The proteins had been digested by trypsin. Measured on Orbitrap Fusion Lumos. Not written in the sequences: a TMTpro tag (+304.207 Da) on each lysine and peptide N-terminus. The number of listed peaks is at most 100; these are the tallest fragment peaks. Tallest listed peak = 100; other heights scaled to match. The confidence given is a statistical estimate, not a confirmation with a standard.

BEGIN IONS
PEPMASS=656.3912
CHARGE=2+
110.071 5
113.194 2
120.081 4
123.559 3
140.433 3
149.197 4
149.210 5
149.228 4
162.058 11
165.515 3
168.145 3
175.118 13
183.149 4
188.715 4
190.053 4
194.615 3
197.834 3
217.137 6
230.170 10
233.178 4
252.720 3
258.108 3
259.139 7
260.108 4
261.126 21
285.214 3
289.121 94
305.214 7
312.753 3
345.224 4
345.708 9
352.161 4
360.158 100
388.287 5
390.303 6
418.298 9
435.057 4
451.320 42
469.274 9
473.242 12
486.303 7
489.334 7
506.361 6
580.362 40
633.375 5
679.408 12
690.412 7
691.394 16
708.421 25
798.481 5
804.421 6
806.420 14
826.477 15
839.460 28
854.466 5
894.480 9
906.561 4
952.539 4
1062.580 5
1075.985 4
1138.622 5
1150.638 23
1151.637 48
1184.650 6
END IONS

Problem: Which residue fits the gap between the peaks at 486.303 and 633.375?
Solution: With a residue mass of 147.068, phenylalanine (F) matches the gap of 147.072.

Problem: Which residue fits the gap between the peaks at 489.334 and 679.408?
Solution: The difference is 190.074, which corresponds to tryptophan (W) with oxidation to kynurenine, residue mass 190.074.

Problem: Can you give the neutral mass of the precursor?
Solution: From (m/z − 1.00728) × 2 we get 1310.768 Da.

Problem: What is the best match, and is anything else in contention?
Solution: LAW[Trp->Kynurenin]FPLTR 90%

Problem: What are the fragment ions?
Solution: {"120.081": "Imm-F", "175.118": "y1", "259.139": "y2-NH3", "305.214": "cleaved tag", "390.303": "a1", "418.298": "b1", "469.274": "y4-NH3", "486.303": "y4", "489.334": "b2", "633.375": "y5", "679.408": "b3", "798.481": "a4", "806.420": "y6-NH3", "826.477": "b4", "894.480": "y7"}

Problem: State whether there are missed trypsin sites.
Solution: No missed sites.

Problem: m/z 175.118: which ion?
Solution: Assignment for m/z 175.118: y1, i.e. the last residue (R), charge 1+.